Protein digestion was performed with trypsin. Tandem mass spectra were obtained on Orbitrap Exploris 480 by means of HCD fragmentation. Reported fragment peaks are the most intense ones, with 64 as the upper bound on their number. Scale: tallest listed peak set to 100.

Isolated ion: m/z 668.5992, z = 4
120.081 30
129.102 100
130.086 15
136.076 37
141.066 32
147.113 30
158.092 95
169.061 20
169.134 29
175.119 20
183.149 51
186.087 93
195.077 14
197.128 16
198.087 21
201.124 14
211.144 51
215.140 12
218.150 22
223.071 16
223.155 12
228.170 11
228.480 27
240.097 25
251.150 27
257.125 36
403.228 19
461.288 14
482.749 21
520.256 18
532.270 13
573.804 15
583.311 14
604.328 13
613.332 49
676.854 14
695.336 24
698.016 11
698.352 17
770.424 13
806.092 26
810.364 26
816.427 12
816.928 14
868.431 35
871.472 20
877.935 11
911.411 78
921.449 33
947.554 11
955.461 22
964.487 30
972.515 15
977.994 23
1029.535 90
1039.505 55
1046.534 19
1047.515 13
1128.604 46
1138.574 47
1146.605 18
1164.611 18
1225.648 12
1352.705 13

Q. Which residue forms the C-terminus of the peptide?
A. Lysine [K].

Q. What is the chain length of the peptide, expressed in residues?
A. Length: 25 residues.

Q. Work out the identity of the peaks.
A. {"y1+ +K": 147.113, "y2+ +A": 218.150, "y4+ +GQ": 403.228, "y5+ +E": 532.270, "y6+ +Y": 695.336, "y7+ +D": 810.364, "y8+ +T": 911.411, "y9+ +K": 1039.505, "y9++": 520.256, "y10+ +V": 1138.574, "y12+ +TI": 1352.705, "y12++": 676.854, "y16++": 877.935, "y17++ +S": 921.449, "y18++ +L": 977.994, "y19+++ +H": 698.016, "b2+ +NA": 186.087, "b3+ +A": 257.125, "y1-H2O+": 129.102, "y1-NH3+": 130.086, "y2-NH3+": 201.124, "b2-NH3+": 169.061, "b3-NH3+": 240.097, "a2+": 158.092, "int. PI-CO": 183.149, "int. TI-H2O": 197.128, "int. PI": 211.144, "int. TI": 215.140, "int. LH-CO": 223.155, "int. VK": 228.170, "int. LH": 251.150, "int. PILH": 461.288, "imm Y": 136.076, "y19+++ 13C": 698.352}

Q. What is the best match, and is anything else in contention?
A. NAAPILHLSGMDVTIVKTDYEGQAK 99%

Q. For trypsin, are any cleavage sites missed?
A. missed=1; after K17.

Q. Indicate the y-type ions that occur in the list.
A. y1, y2, y4, y5, y6, y7, y8, y9, y10, y12, y16, y17, y18 and y19.

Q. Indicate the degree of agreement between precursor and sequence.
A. Error -0.4 ppm vs. calculated m/z 668.5995.